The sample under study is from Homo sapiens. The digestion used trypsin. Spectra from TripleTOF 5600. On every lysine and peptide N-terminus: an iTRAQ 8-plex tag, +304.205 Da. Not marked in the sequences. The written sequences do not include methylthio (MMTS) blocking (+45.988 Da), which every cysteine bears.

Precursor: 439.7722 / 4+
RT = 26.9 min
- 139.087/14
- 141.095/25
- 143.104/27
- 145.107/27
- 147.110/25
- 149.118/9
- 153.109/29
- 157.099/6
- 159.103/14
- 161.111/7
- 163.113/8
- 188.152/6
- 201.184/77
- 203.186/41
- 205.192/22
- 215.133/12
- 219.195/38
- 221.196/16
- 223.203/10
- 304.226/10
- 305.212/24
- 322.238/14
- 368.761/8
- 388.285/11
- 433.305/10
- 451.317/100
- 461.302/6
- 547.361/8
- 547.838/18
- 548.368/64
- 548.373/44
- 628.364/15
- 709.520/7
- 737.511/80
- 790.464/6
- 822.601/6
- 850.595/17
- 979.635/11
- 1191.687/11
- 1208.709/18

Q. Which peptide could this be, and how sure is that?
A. KLEDNPK
Confidence: firm
Other candidates: none in contention

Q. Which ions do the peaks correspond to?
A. 451.32 (y1); 548.37 (y2); 737.51 (b1); 850.60 (b2); 979.64 (b3); 547.84 (b4^2+); 1208.71 (b5); 433.31 (y1-H2O); 1191.69 (b5-NH3); 709.52 (a1); 822.60 (a2); 305.21 (cleaved tag)

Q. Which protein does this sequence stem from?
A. Elongation factor 1-alpha 2 (EEF1A2, Q05639), residues 386 to 392.

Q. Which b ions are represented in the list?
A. b1, b2, b3, b4 and b5.

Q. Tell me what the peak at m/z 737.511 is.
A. Peak at m/z 737.511, assigned b1: the first residue (K), charge 1+.